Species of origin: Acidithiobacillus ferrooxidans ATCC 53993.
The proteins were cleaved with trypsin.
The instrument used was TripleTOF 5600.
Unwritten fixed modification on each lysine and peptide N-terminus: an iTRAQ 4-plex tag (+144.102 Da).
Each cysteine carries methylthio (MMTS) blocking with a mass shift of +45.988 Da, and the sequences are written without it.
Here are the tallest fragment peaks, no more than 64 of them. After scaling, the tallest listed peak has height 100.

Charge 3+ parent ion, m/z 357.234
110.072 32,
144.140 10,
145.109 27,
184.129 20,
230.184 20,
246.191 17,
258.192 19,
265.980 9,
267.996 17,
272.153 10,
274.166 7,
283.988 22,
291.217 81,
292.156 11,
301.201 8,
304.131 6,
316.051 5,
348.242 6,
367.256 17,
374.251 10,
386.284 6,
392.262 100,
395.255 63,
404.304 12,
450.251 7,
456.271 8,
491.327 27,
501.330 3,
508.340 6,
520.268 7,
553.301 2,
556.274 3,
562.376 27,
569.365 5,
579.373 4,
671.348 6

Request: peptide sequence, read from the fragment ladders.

Given a precursor m/z of 357.234 and a charge of 3+, the neutral mass equals 1068.680 Da.

y series read C-terminus first; origin at water plus a proton (19.018):
y1 291.217: +272.199 = K(+144.10)
y2 392.262: +101.045 = T
y3 491.327: +99.065 = V
y4 562.376: +71.049 = A
Gap from the last y ion to MH+: 507.31 = an unread stretch

b-ion ladder, read starting at the N-terminus, from a single proton (1.007):
b1 258.192: +257.185 = L/I with the terminal +144.10
b2 395.255: +137.063 = H
b3 508.340: +113.085 = L/I
b4 579.373: +71.033 = A
Beyond the last b ion, up to the whole peptide (MH+, less water): 472.30 = an unread stretch

Peptide: IHIAVTK | calculated mass: 1068.690 Da. The mass differences alone cannot distinguish L from I.

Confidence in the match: confident, 99%
Peak identities: [(110.07, "imm H"), (145.11, "cleaved tag"), (258.19, "b1"), (291.22, "y1"), (367.26, "a2"), (374.25, "y2-H2O"), (392.26, "y2"), (395.26, "b2"), (491.33, "y3"), (508.34, "b3"), (562.38, "y4"), (579.37, "b4")]